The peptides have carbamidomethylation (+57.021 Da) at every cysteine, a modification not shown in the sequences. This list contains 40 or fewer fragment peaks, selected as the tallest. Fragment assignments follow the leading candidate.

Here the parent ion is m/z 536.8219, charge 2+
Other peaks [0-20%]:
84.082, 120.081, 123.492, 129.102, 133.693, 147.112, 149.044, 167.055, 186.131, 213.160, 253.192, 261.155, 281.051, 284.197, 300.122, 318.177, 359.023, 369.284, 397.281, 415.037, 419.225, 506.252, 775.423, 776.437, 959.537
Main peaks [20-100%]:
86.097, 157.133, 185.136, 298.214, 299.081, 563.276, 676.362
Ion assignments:
84.082,imm K-NH3
86.097,imm L/I
129.102,y1-H2O+
147.112,y1+
157.133,a2+
213.160,internal-LV
261.155,y2+
284.197,internal-ALV
298.214,b3+
318.177,y3+
369.284,a4+
397.281,b4+
419.225,y4+
506.252,y5+
563.276,y6+
676.362,y7+
775.423,y8+
959.537,y10+
Leading candidate: IALVLGSTGNK
Chance of being right: 99%
Molecular formula: C47H85N13O15
Cleavages seen: 9 of 10
Source protein: UDP-N-acetylmuramoyl-L-alanyl-D-glutamate--L-lysine ligase (murE, Q04JL8)
Position in protein: 369-379
Order not shown by the fragments: A2-L3

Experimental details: The study's record names Streptococcus pneumoniae TIGR4 and Streptococcus pneumoniae D39. Sample conditions: strain: TIGR4; genotype: wild type; material: cell lysate; extract: size-exclusion fractions 4-5, >10 kDa, SDS-PAGE band. Protein digestion was performed with trypsin. The instrument was Q Exactive HF.